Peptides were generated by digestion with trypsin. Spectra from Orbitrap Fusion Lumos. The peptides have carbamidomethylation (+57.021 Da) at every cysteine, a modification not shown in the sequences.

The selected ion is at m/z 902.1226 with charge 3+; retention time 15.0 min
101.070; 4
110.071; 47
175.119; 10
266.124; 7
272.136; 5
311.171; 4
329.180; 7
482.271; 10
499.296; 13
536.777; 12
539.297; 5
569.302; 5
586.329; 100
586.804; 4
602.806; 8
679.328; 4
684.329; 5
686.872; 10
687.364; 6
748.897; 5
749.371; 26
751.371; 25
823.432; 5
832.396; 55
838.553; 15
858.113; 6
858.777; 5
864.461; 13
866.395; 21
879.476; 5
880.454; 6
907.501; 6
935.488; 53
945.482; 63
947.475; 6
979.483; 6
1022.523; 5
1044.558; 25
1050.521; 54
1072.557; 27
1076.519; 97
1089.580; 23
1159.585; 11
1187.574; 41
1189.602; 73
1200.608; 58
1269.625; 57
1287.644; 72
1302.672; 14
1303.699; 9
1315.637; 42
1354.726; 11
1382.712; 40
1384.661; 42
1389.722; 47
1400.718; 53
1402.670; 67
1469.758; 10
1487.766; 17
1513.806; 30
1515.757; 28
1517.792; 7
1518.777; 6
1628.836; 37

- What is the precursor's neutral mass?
  In daltons, 2703.346, from (m/z − 1.00728) × 3.

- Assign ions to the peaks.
  175.119 = y1; 499.296 = y4; 586.329 = y5; 832.396 = y7; 945.482 = y8; 1076.519 = y9; 1189.602 = y10; 1389.722 = y12; 1517.792 = y13; 751.371 = b7; 866.395 = b8; 979.483 = b9; 1050.521 = b10; 1187.574 = b11; 1315.637 = b12; 1402.670 = b13; 1515.757 = b14; 1628.836 = b15; 272.136 = y2-NH3; 482.271 = y4-NH3; 569.302 = y5-NH3; 684.329 = y6-NH3; 1384.661 = b13-H2O; 749.371 = b14-H2O²⁺; 1022.523 = a10; 1159.585 = a11; 1287.644 = a12; 1487.766 = a14; 266.124 = internal-HQ; 311.171 = internal-QSL-H2O; 329.180 = internal-QSL; 101.070 = Imm-Q; 110.071 = Imm-H

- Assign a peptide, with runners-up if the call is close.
  DPGEVRPDIAHQSLLMLMDSPLNR (prob. 99%)